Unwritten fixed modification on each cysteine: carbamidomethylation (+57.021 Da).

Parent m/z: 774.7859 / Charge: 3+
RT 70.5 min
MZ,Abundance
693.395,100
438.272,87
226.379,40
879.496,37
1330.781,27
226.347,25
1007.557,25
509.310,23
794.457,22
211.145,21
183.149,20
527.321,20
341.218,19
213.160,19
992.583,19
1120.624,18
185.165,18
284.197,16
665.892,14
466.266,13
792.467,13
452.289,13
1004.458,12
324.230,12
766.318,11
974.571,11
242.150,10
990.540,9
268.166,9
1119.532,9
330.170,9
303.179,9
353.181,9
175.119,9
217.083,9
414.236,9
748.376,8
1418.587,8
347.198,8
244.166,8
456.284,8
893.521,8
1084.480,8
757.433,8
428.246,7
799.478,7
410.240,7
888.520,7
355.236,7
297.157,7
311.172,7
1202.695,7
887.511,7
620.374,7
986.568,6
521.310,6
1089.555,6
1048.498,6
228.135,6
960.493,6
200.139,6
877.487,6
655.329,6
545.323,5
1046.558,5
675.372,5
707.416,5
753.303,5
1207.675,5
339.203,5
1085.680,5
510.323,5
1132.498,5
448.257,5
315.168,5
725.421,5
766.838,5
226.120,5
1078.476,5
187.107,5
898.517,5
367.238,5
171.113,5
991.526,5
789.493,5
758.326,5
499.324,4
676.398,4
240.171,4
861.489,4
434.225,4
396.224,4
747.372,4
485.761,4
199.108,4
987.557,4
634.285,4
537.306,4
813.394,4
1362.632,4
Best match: VLAATAPTPGIPILQSVPSAPPPK [very strong]
Modifications: none
Elemental formula: C108H180N26O30
Monoisotopic mass: 2321.3359 Da
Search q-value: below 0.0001
From protein: Protein capicua homolog (CIC, Q96RK0)
Protein positions: 1785-1808
Measured neutral mass: 2321.336 Da
Fragment matches: 244.166 = y_2+ | 341.218 = y_3+ | 171.113 = y_3++ | 438.272 = y_4+ | 509.310 = y_5+ | 693.395 = y_7+ | 347.198 = y_7++ | 792.467 = y_8+ | 1007.557 = y_10+ | 1330.781 = y_13+ | 665.892 = y_13++ | 799.478 = y_16++ | 898.517 = y_18++ | 213.160 = b_2+ | 284.197 = b_3+ | 355.236 = b_4+ | 456.284 = b_5+ | 527.321 = b_6+ | 725.421 = b_8+ | 879.496 = b_10+ | 992.583 = b_11+ | 707.416 = b_8-H2O+ | 861.489 = b_10-H2O+ | 974.571 = b_11-H2O+ | 185.165 = a_2+ | 499.324 = a_6+ | 183.149 = int(IP-CO) | 187.107 = int(SV) | 199.108 = int(PT) | 211.145 = int(IP) | 242.150 = int(LQ) | 268.166 = int(PGI) | 297.157 = int(QSV-H2O) | 315.168 = int(QSV) | 324.230 = int(IPI) | 353.181 = int(PTPG) | 452.289 = int(PILQ) | 466.266 = int(PTPGI)

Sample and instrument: Sampled organism(s): Homo sapiens. Experimental condition: strain: MCF7; material: cells; extract: pan-14-3-3 immunoprecipitation. The peptides result from digestion with trypsin. Tandem mass spectra were obtained on Orbitrap Exploris 480 by means of HCD fragmentation.